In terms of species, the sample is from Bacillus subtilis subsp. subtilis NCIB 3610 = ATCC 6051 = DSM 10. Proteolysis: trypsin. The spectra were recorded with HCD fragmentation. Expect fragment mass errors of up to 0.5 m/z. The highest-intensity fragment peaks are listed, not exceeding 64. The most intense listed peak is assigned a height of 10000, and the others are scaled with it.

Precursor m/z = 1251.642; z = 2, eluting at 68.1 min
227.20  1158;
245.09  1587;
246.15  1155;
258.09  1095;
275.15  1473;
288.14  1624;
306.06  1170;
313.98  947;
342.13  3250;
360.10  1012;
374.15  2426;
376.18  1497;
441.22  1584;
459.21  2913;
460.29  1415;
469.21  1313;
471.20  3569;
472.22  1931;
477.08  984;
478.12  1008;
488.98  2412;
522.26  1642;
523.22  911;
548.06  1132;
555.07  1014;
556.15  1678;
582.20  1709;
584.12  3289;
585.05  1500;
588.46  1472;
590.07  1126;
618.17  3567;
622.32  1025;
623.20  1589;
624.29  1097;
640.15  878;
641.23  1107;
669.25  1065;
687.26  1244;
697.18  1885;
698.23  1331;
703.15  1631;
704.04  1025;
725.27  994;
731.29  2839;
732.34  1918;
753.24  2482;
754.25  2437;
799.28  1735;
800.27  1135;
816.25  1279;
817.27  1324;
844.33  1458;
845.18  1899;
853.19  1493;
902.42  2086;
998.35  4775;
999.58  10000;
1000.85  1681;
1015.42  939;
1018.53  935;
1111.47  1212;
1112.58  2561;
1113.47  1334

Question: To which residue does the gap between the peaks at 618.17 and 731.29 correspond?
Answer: The peaks are 113.12 apart, matching leucine or isoleucine (L/I) with residue mass 113.08.

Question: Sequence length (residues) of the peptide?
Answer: The peptide has 21 residues.

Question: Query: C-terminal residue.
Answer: Lysine, written K.

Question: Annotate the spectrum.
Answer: 246.15: y2; 522.26: y4; 623.20: y5; 998.35: y8; 245.09: b2; 374.15: b3; 618.17: b5; 731.29: b6; 844.33: b7; 471.20: b4-18; 1111.47: y9 or b10-18

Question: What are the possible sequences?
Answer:
1. FPEDELLGIDYVIPDYTYLVK, firm, 99%

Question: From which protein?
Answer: Ribonuclease J1 (rnjA, Q45493), residues 42 to 62.

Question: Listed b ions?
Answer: b2, b3, b5, b6 and b7.